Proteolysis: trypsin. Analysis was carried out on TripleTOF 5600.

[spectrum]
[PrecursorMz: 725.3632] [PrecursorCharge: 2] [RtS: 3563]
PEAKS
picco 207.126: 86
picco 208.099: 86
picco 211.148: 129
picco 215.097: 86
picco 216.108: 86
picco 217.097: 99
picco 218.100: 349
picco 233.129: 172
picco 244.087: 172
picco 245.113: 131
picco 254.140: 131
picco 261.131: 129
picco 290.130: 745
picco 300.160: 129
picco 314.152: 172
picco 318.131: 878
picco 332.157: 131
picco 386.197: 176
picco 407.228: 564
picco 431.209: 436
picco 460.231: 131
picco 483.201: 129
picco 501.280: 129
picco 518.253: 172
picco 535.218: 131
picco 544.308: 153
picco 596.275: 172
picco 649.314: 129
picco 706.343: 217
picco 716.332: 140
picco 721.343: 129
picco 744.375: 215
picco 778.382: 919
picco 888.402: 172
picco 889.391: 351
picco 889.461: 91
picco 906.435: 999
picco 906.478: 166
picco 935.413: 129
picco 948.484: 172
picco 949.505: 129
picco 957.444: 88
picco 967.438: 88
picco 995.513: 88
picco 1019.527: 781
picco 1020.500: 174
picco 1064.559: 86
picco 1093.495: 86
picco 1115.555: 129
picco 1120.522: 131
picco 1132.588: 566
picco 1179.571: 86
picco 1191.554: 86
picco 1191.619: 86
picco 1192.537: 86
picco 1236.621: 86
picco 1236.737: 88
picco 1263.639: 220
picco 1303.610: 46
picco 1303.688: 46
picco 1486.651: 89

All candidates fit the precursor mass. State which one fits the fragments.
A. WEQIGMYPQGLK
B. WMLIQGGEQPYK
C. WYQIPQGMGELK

B fits best. Per candidate, the matched b and y ions number 2 for A, 10 for B and 2 for C.

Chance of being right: 0.99
What each peak is: 290.130: a2, 318.131: b2, 407.228: y3, 431.209: b3, 518.253: y4-NH3, 721.343: y6, 778.382: y7, 889.391: y8-NH3, 906.435: y8, 1019.527: y9, 1115.555: y10-NH3, 1132.588: y10, 1263.639: y11, 1303.610: b11